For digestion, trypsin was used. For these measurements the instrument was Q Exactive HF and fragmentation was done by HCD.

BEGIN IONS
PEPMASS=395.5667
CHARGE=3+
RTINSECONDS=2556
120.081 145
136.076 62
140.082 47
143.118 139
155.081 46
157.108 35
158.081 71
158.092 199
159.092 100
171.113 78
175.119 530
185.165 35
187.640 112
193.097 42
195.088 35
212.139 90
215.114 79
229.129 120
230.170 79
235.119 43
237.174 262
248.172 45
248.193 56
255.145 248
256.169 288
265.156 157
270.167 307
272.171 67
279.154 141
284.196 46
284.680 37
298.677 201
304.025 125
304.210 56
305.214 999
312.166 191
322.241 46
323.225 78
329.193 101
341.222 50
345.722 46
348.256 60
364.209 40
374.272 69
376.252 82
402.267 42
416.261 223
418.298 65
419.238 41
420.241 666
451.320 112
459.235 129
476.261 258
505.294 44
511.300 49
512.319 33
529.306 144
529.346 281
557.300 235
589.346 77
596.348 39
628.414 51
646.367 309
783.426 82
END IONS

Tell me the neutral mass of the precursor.
1183.678 Da [(m/z − 1.00728) × 3].

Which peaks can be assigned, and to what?
120.081 [imm(F)], 157.108 [y1-H2O], 158.092 [y1-NH3], 175.119 [y1], 255.145 [y2-NH3], 270.167 [b2^2], 272.171 [y2], 298.677 [b3^2], 305.214 [whole tag], 312.166 [y3-NH3], 329.193 [y3], 374.272 [a1], 402.267 [b1], 459.235 [y4-NH3], 476.261 [y4], 589.346 [y5], 596.348 [b3], 646.367 [y6], 783.426 [y7]

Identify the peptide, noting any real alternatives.
[TMTpro]-PHGIFGPR (confidence 99%)